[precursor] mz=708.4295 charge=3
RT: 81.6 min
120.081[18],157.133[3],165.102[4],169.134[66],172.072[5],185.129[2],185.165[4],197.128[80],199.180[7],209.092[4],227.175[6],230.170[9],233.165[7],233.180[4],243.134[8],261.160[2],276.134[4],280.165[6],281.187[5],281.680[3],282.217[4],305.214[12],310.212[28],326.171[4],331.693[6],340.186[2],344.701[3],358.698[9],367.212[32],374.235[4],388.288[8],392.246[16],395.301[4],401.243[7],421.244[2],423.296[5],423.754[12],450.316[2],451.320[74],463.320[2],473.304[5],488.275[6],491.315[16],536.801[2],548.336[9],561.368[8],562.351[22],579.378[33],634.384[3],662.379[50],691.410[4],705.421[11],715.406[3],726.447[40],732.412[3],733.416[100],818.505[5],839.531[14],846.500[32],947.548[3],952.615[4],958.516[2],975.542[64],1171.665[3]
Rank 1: (tmtpro)-SVGNAIEPVILFQK(tmtpro)
ID confidence: 0.99
Close rivals: n/a
Modifications: a TMTpro tag on the N-terminus and a TMTpro tag on K14
Chemical formula: C86[13C]14H165N19[15N]4O26
Intensity explained: 85%
Cleavages seen: 12 of 13
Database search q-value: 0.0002
Protein: Microtubule-associated protein 1B (Map1b, P15205)
Measured neutral mass: 2122.267 Da
Fragment matches:
120.081[18] "immonium F",157.133[3] "int(AI-CO)",165.102[4] "none",169.134[66] "int(PV-CO)",172.072[5] "int(GN)",185.129[2] "int(AI)",185.165[4] "none",197.128[80] "int(PV)",199.180[7] "int(IL-CO)",209.092[4] "none",227.175[6] "int(IL)",230.170[9] "none",233.165[7] "int(LF-CO)",233.180[4] "none",243.134[8] "int(IE)",261.160[2] "int(LF)",276.134[4] "int(FQ)",280.165[6] "none",281.187[5] "none",281.680[3] "y2-NH3^2",282.217[4] "none",305.214[12] "whole tag",310.212[28] "int(PVI)",326.171[4] "int(EPV)",331.693[6] "none",340.186[2] "int(IEP)",344.701[3] "none",358.698[9] "none",367.212[32] "none",374.235[4] "none",388.288[8] "none",392.246[16] "b1",395.301[4] "none",401.243[7] "none",421.244[2] "none",423.296[5] "int(PVIL)",423.754[12] "none",450.316[2] "none",451.320[74] "y1",463.320[2] "a2",473.304[5] "b2-H2O",488.275[6] "none",491.315[16] "b2",536.801[2] "none",548.336[9] "b3",561.368[8] "y2-H2O",562.351[22] "y2-NH3",579.378[33] "y2",634.384[3] "a4",662.379[50] "b4",691.410[4] "none",705.421[11] "a5",715.406[3] "b5-H2O",726.447[40] "y3",732.412[3] "none",733.416[100] "b5",818.505[5] "a6",839.531[14] "y4",846.500[32] "b6",947.548[3] "a7",952.615[4] "y5",958.516[2] "b7-NH3",975.542[64] "b7",1171.665[3] "b9"

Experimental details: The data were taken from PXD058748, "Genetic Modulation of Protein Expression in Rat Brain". Origin (species): Rattus norvegicus. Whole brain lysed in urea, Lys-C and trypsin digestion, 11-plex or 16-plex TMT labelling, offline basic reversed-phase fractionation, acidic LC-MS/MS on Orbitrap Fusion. For digestion, trypsin was used. Measured on Orbitrap Fusion (HCD).